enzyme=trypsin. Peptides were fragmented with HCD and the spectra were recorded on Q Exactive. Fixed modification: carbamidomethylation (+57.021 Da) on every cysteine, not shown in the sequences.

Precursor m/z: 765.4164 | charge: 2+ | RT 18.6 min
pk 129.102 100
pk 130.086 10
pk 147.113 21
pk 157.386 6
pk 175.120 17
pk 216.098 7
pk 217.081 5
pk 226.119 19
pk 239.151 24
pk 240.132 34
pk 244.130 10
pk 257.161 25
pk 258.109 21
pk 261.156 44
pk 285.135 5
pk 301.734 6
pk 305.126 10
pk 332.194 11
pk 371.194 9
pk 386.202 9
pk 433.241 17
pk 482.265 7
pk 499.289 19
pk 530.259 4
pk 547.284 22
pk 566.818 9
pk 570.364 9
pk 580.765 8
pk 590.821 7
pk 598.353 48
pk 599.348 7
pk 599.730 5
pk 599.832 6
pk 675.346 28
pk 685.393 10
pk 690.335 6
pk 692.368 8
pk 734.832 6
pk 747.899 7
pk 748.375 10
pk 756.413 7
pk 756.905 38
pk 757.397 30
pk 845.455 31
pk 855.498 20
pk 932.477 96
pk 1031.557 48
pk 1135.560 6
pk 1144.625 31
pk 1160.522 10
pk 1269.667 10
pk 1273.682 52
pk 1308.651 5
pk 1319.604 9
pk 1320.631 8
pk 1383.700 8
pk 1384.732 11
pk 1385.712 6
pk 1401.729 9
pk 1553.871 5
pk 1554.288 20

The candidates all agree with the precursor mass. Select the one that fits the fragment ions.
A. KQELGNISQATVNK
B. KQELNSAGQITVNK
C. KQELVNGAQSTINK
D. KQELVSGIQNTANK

Candidate D.

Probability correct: 0.99
Matched peaks:
129.102,y(1)-H2O
932.477,y(9)
1273.682,y(12)
1031.557,y(10)
598.353,b(5)
261.156,y(2)
756.905,precursor-NH3^2+
240.132,b(2)-NH3
1144.625,y(11)
845.455,y(8)
675.346,y(6)
257.161,b(2)
239.151,b(2)-H2O
547.284,y(5)
147.113,y(1)
258.109,internal QE
855.498,b(8)
499.289,b(4)
433.241,y(4)
332.194,y(3)
1384.732,y(13)-NH3
1269.667,b(12)
130.086,y(1)-NH3
685.393,b(6)
244.130,y(2)-NH3
570.364,a(5)
1401.729,y(13)
386.202,b(3)
371.194,internal QEL
692.368,b(13)^2+
1383.700,b(13)
756.413,precursor-H2O^2+
482.265,b(4)-NH3
216.098,internal NT
590.821,b(11)-H2O^2+
599.832,b(11)^2+
530.259,y(5)-NH3